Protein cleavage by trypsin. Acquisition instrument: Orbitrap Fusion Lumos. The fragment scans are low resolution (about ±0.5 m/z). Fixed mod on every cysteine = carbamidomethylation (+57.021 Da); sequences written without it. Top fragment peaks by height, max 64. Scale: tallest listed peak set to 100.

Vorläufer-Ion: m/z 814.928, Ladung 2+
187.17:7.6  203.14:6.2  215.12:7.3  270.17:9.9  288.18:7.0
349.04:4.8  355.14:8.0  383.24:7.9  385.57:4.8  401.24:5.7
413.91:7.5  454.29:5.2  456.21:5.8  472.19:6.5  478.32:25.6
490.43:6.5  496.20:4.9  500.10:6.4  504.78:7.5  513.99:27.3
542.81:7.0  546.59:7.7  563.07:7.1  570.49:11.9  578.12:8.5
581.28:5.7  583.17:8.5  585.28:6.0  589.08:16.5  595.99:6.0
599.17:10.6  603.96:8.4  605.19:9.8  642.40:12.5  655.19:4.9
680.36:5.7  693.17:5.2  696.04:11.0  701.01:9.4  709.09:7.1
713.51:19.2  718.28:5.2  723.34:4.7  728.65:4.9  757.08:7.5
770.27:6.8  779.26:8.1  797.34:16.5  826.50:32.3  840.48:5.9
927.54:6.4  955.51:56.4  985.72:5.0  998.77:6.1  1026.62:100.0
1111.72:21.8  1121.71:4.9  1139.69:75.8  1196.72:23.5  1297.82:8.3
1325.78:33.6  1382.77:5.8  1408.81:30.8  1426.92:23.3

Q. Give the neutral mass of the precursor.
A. (m/z − 1.00728) × 2 = 1627.841 Da.

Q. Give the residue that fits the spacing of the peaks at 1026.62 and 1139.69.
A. Gap of 113.07 observed, consistent with residue mass 113.08 for leucine or isoleucine (L/I).

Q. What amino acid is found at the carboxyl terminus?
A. A, that is, alanine.

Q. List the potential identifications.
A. {"DAVREAALEALGETLA": "99%"}

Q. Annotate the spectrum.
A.
- 187.17: b2
- 203.14: y2
- 478.32: b9++
- 490.43: y5
- 513.99: b10++
- 570.49: b11++
- 599.17: b12++
- 642.40: b6
- 713.51: b7
- 826.50: b8
- 927.54: a9
- 955.51: b9
- 1026.62: b10
- 1111.72: a11
- 1121.71: b11-H2O
- 1139.69: b11
- 1196.72: b12
- 1297.82: a13
- 1325.78: b13
- 1408.81: b14-H2O
- 1426.92: b14

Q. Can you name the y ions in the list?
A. y2 and y5.

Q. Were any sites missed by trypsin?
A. After R4; 1 in total.

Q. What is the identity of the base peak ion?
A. The ion b10 accounts for m/z 1026.62: the first 10 residues (DAVREAALEA), charge 1+.

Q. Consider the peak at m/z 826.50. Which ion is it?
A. m/z 826.50 = b8; the first 8 residues (DAVREAAL), charge 1+.